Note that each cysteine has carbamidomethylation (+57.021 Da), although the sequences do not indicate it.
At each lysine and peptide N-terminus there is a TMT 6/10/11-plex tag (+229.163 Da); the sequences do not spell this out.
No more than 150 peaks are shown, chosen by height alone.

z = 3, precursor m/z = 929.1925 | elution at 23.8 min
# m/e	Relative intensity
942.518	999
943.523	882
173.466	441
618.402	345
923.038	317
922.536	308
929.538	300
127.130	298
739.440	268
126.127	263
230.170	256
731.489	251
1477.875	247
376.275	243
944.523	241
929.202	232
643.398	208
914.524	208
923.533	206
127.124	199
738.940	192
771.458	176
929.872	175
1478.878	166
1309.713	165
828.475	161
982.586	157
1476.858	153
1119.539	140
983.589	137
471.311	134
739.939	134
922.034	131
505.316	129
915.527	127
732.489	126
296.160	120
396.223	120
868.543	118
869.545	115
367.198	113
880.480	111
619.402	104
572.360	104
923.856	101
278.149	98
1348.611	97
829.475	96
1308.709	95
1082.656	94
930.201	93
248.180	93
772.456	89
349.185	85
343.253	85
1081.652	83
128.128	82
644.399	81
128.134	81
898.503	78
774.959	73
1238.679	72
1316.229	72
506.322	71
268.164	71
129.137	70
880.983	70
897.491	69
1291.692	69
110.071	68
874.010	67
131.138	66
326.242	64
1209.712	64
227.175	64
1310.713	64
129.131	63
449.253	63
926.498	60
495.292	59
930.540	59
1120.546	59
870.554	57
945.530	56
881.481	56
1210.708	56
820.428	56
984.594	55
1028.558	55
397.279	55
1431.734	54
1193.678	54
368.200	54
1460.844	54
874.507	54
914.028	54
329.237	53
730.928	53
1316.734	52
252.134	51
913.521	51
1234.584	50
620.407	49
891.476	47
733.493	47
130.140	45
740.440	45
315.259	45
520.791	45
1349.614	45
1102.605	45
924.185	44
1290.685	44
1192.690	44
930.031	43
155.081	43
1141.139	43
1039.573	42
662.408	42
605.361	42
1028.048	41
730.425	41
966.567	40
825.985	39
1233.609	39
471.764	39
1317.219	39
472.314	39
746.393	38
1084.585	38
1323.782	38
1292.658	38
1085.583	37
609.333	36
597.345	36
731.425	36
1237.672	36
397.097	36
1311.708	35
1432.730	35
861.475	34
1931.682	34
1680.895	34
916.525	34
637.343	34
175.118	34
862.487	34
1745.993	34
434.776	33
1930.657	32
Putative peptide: IQTAQGNPPTAPGLQVNHLLEK isolated at M+1 - 15% / IQTAQGNPPTAPGLQ[Deamidated]VNHLLEK - 10%
Fragment ions (top candidate): 376.275 is y1, 505.316 is y2, 618.402 is y3, 731.489 is y4, 868.543 is y5, 434.776 is y5++, 982.586 is y6, 1081.652 is y7, 1209.712 is y8, 605.361 is y8++, 1476.858 is y11, 738.940 is y11++, 1745.993 is y14, 922.034 is y15++, 343.253 is b1, 471.311 is b2, 572.360 is b3, 643.398 is b4, 771.458 is b5, 828.475 is b6, 942.518 is b7, 1039.573 is b8, 1237.672 is b10, 1308.709 is b11, 1192.690 is y8-NH3, 730.425 is y11-NH3++, 913.521 is y15-NH3++, 1290.685 is b11-H2O, 1291.692 is b11-NH3, 315.259 is a1, 914.524 is a7, 155.081 is internal-PG, 227.175 is internal-LL, 268.164 is internal-PGL, 278.149 is internal-PPT-H2O, 296.160 is internal-PPT, 367.198 is internal-PPTA, 396.223 is internal-PGLQ, 495.292 is internal-PGLQV, 609.333 is internal-PGLQVN, 110.071 is H immonium, 230.170 is whole tag, 126.127 is reporter ion, 127.124 is reporter ion, 127.130 is reporter ion, 128.128 is reporter ion, 128.134 is reporter ion, 129.131 is reporter ion, 129.137 is reporter ion, 130.140 is reporter ion, 131.138 is reporter ion, 368.200 is internal-PPTA 13C, 472.314 is b2 13C, 506.322 is y2 13C, 619.402 is y3 13C, 620.407 is y3 13C2, 644.399 is b4 13C, 730.928 is y11-NH3++ 13C, 731.425 is y11-NH3++ 13C2, 732.489 is y4 13C, 733.493 is y4 13C2, 739.440 is y11++ 13C, 739.939 is y11++ 13C2, 740.440 is y11++ 13C3, 772.456 is b5 13C, 829.475 is b6 13C, 869.545 is y5 13C, 870.554 is y5 13C2, 914.028 is y15-NH3++ 13C, 915.527 is a7 13C, 916.525 is a7 13C2, 922.536 is y15++ 13C, 923.038 is y15++ 13C2, 923.533 is y15++ 13C3, 943.523 is b7 13C, 944.523 is b7 13C2, 945.530 is b7 13C3, 983.589 is y6 13C, 984.594 is y6 13C2, 1082.656 is y7 13C, 1210.708 is y8 13C, 1238.679 is b10 13C, 1309.713 is b11 13C, 1310.713 is b11 13C2, 1311.708 is b11 13C3

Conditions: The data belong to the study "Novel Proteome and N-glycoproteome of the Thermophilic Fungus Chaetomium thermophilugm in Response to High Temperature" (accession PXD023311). Sample origin: Thermochaetoides thermophila. The sample: strain: CGMCC 3.17990; material: mycelium; medium: CCM medium; time: 3 days growth; temperature: 30, 50 and 55 °C mixed in one TMT set; fraction: 15. Digestion enzyme: trypsin. Instrument: Q Exactive Plus; fragmentation: HCD.